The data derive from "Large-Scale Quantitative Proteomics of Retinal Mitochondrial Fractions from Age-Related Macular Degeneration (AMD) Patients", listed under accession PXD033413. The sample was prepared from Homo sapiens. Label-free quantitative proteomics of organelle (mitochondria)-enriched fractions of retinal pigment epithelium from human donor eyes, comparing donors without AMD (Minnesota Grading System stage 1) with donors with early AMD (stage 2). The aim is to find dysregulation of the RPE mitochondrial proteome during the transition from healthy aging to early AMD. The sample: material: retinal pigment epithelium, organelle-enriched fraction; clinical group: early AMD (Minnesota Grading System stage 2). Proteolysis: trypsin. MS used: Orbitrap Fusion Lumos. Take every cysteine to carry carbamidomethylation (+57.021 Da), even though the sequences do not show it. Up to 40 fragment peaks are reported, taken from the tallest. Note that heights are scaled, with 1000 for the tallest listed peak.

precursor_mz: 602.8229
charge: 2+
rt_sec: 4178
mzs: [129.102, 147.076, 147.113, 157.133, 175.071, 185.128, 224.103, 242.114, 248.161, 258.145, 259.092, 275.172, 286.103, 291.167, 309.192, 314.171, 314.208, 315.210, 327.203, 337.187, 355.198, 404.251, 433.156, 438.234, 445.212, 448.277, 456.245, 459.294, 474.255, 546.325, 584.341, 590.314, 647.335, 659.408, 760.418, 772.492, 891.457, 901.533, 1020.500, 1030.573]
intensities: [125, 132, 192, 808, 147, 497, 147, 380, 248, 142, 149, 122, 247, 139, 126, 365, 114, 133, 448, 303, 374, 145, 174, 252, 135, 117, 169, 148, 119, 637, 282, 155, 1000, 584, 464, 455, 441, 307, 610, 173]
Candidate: SSEELLSALQK (prob. 99%)
Modified residues: none; Formula: C51H89N13O20; Precursor mass error: -2.8 ppm; Share of listed intensity explained: 32%; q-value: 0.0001; Protein's organism: Homo sapiens
Peak assignments: y1-H2O = 129.102 | a2 = 147.076 | y1 = 147.113 | b2 = 175.071 | y2-NH3 = 258.145 | y2 = 275.172 | b3-H2O = 286.103 | internal-LLS = 314.208 | b4 = 433.156 | y4 = 459.294 | y5 = 546.325 | y6 = 659.408 | y7 = 772.492 | y8 = 901.533 | y9 = 1030.573
Likely also present: AIEMLGGELGSK [z=2] - b2 = 185.128 | y3 = 291.167 | b3 = 314.171 | y4 = 404.251 | b4 = 445.212 | y6 = 590.314 | y7 = 647.335 | y8 = 760.418 | y9 = 891.457 | y10 = 1020.500